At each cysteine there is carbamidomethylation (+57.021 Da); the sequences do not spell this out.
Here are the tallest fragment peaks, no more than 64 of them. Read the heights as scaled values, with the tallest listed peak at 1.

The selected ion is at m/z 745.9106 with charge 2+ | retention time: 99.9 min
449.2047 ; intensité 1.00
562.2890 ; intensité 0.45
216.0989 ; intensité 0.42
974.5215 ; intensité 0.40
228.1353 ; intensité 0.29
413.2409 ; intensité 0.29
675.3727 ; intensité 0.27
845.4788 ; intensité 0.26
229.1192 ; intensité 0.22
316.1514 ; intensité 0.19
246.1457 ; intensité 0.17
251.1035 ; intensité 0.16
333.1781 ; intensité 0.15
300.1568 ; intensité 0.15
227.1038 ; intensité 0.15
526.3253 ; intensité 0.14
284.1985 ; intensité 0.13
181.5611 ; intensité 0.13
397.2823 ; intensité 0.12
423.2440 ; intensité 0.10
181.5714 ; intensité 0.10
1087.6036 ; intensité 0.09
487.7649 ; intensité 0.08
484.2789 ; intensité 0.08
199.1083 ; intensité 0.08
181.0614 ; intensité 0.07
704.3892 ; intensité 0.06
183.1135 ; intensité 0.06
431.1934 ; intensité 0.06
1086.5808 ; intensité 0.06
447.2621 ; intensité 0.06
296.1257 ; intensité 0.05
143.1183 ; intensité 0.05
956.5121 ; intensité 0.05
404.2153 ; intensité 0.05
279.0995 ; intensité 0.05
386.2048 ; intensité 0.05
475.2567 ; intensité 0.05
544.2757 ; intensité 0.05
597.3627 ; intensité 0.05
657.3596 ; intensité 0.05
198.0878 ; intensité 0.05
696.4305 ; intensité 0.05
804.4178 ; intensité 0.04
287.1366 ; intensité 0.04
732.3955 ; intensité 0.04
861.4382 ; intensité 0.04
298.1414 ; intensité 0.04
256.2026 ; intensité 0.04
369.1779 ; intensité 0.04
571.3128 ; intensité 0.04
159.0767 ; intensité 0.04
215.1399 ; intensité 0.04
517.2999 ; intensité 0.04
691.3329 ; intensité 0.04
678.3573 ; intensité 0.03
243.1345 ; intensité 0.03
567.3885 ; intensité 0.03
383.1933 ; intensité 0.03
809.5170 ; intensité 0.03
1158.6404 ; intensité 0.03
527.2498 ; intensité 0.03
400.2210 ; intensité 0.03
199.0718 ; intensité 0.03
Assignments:
y2: 246.15
y3: 333.18
y4: 404.22
y5: 517.30
b2: 279.10
b3: 449.20
b4: 562.29
b5: 675.37
b6: 845.48
b6^2+: 423.24
b7: 974.52
b7^2+: 487.76
b8: 1087.60
b9: 1158.64
y2-H2O: 228.14
y2-NH3: 229.12
y3-NH3: 316.15
y4-H2O: 386.20
b3-H2O: 431.19
b4-H2O: 544.28
b5-H2O: 657.36
b7-H2O: 956.51
b9-NH3^2+: 571.31
a2: 251.10
int. AS: 159.08
int. SQ-H2O: 198.09
int. EL-CO: 215.14
int. SQ: 216.10
int. EL: 243.13
int. K[+42.0106]L-CO: 256.20
int. K[+42.0106]L: 284.20
int. ASQ: 287.14
int. K[+42.0106]E: 300.16
int. K[+42.0106]LL: 397.28
int. LASQ: 400.22
int. LK[+42.0106]E: 413.24
int. YK[+42.0106]L: 447.26
int. K[+42.0106]ELA: 484.28
int. LLK[+42.0106]E: 526.33
int. K[+42.0106]LLK[+42.0106]: 567.39
Imm-K(ac): 143.12
Suggested sequence: DYK[+42.0106]LLK[+42.0106]ELASQV - good
PTMs: acetylation on K3 and acetylation on K6
Precursor mass error: +2.6 ppm
Matched intensity: 82%
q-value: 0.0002
Observed mass: 1489.807 Da

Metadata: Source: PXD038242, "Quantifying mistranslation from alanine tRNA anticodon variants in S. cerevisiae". In terms of species, the sample is from Saccharomyces cerevisiae. Bead-beating lysis, reduction/alkylation, LysC digestion (or Sulfo-NHS acetylation plus trypsin for Lys variants), C18 stage-tip desalting; C18 nanoLC 95-min gradient, Orbitrap Eclipse data-dependent HCD MS/MS. Sample conditions: material: cells; medium: medium lacking leucine and uracil. The peptides come from proteins digested with trypsin. Fragmentation by HCD; spectra measured on Orbitrap Eclipse.